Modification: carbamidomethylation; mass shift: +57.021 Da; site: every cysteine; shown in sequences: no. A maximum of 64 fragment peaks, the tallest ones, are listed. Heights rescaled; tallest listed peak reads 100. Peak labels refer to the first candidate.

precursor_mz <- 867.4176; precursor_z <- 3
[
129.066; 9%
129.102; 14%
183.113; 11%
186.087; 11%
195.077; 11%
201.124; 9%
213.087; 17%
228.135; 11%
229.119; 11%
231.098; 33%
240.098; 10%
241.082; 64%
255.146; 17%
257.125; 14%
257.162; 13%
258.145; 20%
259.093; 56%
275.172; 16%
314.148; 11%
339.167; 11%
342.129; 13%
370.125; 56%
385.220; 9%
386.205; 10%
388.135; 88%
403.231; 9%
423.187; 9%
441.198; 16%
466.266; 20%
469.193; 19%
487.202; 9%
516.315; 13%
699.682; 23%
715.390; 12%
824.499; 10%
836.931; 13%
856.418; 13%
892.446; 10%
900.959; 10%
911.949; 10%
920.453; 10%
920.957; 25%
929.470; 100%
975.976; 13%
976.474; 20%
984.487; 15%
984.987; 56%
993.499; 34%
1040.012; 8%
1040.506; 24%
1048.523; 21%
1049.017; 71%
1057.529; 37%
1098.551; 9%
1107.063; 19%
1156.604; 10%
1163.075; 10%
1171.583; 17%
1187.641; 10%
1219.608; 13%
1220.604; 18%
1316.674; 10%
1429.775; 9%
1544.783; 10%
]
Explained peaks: 129.102 y1-H2O; 186.087 internal QG; 201.124 internal EV-CO; 228.135 internal VQ; 229.119 internal EV; 231.098 a2; 241.082 b2-H2O; 257.125 internal QQ; 257.162 y2-H2O; 258.145 y2-NH3; 259.093 b2; 275.172 y2; 314.148 internal QQG; 370.125 b3-H2O; 385.220 y3-H2O; 386.205 y3-NH3; 388.135 b3; 403.231 y3; 469.193 b4-H2O; 487.202 b4; 516.315 y4; 715.390 y11++; 836.931 y13++; 892.446 y14-NH3++; 900.959 y14++; 920.957 y15-NH3++; 929.470 y15++; 984.487 y16-H2O++; 984.987 y16-NH3++; 993.499 y16++; 1048.523 y17-H2O++; 1049.017 y17-NH3++; 1057.529 y17++; 1098.551 y18-NH3++; 1107.063 y18++; 1163.075 y19-NH3++; 1171.583 y19++; 1187.641 y9; 1316.674 y10; 1429.775 y11; 1544.783 y12
Sequence: EEEVQQGQQDLEKEREELQQK (0.99)
Elemental formula: C106H174N32O44
Theoretical neutral mass: 2599.2362 Da
Mass error: -2.0 ppm
Bonds covered: 14 of 20
Neutral mass: 2599.231 Da

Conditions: Species of origin: Homo sapiens. Experimental condition: clinical group: histologically normal; time: adult; material: natural killer cells; extract: SDS-PAGE gel protein fractionation; method: gel fractionation, LTQ Orbitrap Elite; fraction: 07. The proteins underwent trypsin digestion. Tandem mass spectra were obtained by HCD.